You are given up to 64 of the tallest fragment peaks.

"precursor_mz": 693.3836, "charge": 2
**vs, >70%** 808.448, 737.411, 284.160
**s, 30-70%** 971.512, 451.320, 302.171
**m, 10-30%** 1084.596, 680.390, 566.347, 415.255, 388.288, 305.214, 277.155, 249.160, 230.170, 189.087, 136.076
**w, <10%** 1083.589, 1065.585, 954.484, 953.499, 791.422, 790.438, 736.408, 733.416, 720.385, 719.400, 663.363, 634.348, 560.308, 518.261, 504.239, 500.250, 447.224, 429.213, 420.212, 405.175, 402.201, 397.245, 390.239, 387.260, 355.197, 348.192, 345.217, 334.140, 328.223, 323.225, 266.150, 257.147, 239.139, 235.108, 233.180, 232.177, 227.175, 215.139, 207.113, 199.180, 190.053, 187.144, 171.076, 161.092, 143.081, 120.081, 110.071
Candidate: STILYAGNDK(+304.21)
Estimated probability: 0.99
Chemical formula: C55[13C]7H101N13[15N]2O20
Theoretical neutral mass: 1384.7523 Da
Intensity explained: 86%
Bond coverage: 8 of 9
Measured neutral mass: 1384.753 Da
Stretches of unproven order: S1-T2
Fragment assignments:
  284.16 b3-18
  737.41 y4
  808.45 y5
  971.51 y6
  451.32 y1
  302.17 b3
  566.35 y2
  136.08 Imm-Y
  680.39 y3
  249.16 int. LY-28
  415.26 b4
  189.09 b2
  277.16 int. LY
  305.21 whole tag
  1084.60 y7
  227.18 int. IL
  171.08 b2-18
  720.39 y4-17
  791.42 y5-17
  199.18 int. IL-28
  207.11 int. YA-28
  235.11 int. YA
  387.26 a4
  397.25 b4-18
  348.19 int. LYA
  954.48 y6-17
  161.09 a2
  215.14 int. TI
  187.14 int. TI-28
  390.24 int. ILY
  663.36 y3-17
  790.44 y5-18
  719.40 y4-18
  560.31 b5-18
  328.22 int. TIL
  953.50 y6-18

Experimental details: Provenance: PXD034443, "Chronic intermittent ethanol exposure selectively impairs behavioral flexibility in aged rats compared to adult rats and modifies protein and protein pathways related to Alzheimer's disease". Taxon: Rattus norvegicus. Sample details: material: hippocampus; time: young adult (8 weeks old at start); tmt mix: ethanol gavage and water gavage rats; fraction: 19. Proteins were digested with trypsin. Run on Q Exactive HF.